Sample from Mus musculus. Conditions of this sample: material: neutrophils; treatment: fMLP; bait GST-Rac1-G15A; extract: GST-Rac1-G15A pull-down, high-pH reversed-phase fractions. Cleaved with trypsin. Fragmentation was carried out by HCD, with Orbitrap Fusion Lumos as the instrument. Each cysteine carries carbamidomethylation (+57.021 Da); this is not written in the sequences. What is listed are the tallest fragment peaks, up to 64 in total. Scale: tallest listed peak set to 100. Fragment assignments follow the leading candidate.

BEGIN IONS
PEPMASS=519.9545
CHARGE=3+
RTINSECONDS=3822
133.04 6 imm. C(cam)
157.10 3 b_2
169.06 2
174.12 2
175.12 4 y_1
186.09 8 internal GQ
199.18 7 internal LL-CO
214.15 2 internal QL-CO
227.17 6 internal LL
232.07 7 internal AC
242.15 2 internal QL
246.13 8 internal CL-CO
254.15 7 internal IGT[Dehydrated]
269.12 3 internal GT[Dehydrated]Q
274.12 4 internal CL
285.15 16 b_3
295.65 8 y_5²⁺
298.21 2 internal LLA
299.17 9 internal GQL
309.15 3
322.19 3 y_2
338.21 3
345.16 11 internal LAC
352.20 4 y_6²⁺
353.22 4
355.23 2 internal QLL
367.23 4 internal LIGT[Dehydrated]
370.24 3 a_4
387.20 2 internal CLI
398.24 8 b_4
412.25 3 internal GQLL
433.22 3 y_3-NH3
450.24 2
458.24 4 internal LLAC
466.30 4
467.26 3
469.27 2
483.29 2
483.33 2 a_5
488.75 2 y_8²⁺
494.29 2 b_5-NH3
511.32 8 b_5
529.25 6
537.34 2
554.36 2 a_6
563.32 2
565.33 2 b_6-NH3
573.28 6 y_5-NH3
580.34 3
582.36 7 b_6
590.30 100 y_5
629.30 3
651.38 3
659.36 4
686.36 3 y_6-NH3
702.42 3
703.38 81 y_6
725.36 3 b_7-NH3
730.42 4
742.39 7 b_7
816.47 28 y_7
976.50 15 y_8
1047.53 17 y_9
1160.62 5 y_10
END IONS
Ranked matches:
  VGQLLACLIGT[Dehydrated]QFR (prob. 90%)
PTMs: dehydration on T11 | Formula: C70H116N20O18S | Calculated mass: 1556.8497 Da | Explained intensity: 88% | Bonds covered: 10 of 13 | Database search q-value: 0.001 | Measured neutral mass: 1556.842 Da